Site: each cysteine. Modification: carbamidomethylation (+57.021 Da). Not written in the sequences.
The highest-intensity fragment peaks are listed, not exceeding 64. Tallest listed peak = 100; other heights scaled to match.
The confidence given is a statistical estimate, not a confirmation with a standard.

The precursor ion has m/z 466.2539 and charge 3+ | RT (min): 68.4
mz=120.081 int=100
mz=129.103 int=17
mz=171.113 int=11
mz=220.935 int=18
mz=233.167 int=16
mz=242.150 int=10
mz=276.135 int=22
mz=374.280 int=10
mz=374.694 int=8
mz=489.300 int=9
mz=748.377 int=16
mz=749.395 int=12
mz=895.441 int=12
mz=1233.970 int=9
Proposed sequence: LGAFLFSGDDVKK [0.99]
Mods: none; Molecular formula: C65H101N15O19; Theoretical neutral mass: 1395.7398 Da; Mass error: +0.0 ppm; Matched intensity: 80%; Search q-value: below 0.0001; Protein: ABC transporter, ATP-binding protein (SPD_0998, A0A0H2ZQ80); Protein positions: 427-439; Precursor neutral mass: 1395.740 Da; Stretches of unproven order: L1-G2, F4-L5, S7-D9, V11-K13
Fragment assignments:
imm(F): 120.081
GAF internal: 276.135
y1-H2O: 129.103
y7: 748.377
y8: 895.441
b2: 171.113
b3: 242.150
y3: 374.280
y4: 489.300
y7++: 374.694

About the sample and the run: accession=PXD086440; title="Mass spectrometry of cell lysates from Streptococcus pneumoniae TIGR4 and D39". Species listed for the study: Streptococcus pneumoniae TIGR4 and Streptococcus pneumoniae D39. Recorded for this sample: strain: TIGR4; genotype: wild type; material: cell lysate; extract: size-exclusion fractions 4-5, >10 kDa, SDS-PAGE band. The peptides result from digestion with trypsin. Analysis was carried out on Q Exactive HF.